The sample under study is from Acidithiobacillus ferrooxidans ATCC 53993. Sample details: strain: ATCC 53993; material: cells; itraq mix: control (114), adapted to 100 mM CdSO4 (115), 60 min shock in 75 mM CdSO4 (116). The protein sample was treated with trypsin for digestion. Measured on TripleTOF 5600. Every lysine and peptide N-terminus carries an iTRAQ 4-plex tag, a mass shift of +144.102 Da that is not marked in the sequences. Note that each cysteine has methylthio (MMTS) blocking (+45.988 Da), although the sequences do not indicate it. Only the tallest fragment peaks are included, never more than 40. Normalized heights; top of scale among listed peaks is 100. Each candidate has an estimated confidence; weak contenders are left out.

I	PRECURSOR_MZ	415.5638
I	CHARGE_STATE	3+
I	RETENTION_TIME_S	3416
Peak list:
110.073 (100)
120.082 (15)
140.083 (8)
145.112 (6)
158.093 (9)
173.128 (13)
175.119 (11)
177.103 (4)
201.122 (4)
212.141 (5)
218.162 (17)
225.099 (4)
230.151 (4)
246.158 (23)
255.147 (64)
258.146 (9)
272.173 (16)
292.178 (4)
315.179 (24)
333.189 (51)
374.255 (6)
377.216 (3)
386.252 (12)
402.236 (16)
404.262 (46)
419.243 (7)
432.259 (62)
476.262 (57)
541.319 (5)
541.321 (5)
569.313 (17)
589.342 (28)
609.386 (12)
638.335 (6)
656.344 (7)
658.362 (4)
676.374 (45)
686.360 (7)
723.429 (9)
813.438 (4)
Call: TSVHSLGFPR
Conf.: 99%
Close rivals: none found
Modified residues: only the fixed ones
Monoisotopic mass: 1243.6795 Da
Matched intensity: 86%
Bond coverage: 9 of 9
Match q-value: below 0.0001
Organism: Acidithiobacillus ferrooxidans
Neutral mass: 1243.670 Da
Peak identities: Imm-H = 110.073, Imm-F = 120.082, y1-NH3+ = 158.093, internal SL-CO = 173.128, y1+ = 175.119, internal SL = 201.122, a1+ = 218.162, internal HS = 225.099, b1+ = 246.158, y2-NH3+ = 255.147, internal SLG = 258.146, y2+ = 272.173, b2-H2O+ = 315.179, b2+ = 333.189, a3+ = 404.262, y3+ = 419.243, b3+ = 432.259, y4+ = 476.262, a4+ = 541.321, b4+ = 569.313, y5+ = 589.342, b5-H2O+ = 638.335, b5+ = 656.344, y6-H2O+ = 658.362, y6+ = 676.374, y7+ = 813.438